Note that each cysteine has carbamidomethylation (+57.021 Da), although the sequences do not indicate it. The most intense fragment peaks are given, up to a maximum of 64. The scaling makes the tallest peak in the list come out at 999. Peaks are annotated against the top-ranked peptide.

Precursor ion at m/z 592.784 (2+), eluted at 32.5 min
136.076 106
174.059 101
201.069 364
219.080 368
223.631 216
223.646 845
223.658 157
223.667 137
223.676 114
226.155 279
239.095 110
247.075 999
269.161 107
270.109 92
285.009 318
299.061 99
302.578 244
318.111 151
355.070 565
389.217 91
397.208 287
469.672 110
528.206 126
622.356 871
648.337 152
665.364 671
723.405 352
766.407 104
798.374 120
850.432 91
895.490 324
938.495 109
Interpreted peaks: y(3) (397.21); y(5) (665.36); y(6) (766.41); y(8) (938.50); b(2) (247.08); b(3) (318.11); y(5)-NH3 (648.34); y(7)-NH3 (850.43); a(2) (219.08); immonium Y (136.08)
ID: MDATTPK[Carbamyl]YSK
Estimated confidence: 90%
Cleavages seen: 5 of 9 | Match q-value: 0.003 | Observed mass: 1183.553 Da

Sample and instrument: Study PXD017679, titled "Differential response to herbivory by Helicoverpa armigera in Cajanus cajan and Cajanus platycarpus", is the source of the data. The sample material stems from Cajanus cajan. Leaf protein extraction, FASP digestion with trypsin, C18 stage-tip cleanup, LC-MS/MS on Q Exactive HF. Conditions of this sample: material: leaf. enzyme=trypsin. Instrument for these spectra: Q Exactive HF.